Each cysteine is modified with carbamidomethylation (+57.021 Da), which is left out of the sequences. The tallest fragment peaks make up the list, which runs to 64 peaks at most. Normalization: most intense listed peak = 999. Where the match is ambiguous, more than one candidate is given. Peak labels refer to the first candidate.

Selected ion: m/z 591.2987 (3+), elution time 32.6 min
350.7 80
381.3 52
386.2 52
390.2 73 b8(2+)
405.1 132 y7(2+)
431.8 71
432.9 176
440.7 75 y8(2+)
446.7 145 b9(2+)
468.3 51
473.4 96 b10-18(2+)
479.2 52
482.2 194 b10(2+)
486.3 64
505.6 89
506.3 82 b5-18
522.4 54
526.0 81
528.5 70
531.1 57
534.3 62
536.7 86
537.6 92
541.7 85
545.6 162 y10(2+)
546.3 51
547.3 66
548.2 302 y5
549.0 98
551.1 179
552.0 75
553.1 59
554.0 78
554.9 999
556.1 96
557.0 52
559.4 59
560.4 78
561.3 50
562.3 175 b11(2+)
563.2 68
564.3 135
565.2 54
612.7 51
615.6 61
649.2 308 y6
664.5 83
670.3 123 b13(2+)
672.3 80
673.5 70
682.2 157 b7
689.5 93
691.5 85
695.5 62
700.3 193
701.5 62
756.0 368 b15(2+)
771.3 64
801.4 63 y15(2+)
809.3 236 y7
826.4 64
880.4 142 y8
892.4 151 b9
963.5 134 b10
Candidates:
#1 GLQKPASPLACTDGNSR | 0.99
Modifications: only the fixed ones | Theoretical neutral mass: 1770.8683 Da | Mass error: +3.4 ppm | Intensity explained: 41% | Backbone bonds with an ion: 9 of 16 | Protein: Inactive tyrosine-protein kinase PRAG1 (Prag1, Q571I4) | Organism: Mus musculus | Neutral mass: 1770.874 Da | Order not fixed by the main ion series: G1-L2, Q3-S7, G14-N15, S16-R17

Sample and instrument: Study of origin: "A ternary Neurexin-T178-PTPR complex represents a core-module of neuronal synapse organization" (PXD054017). Organisms in this study: Mus musculus and Rattus norvegicus. Conditions of this sample: material: brain membrane fraction; treatment: affinity purification with anti-CAC1E; method: Orbitrap Elite, CID top10. Proteins were cut into peptides with trypsin. Tandem mass spectra were obtained by CID. Expect fragment mass errors of up to 0.5 m/z.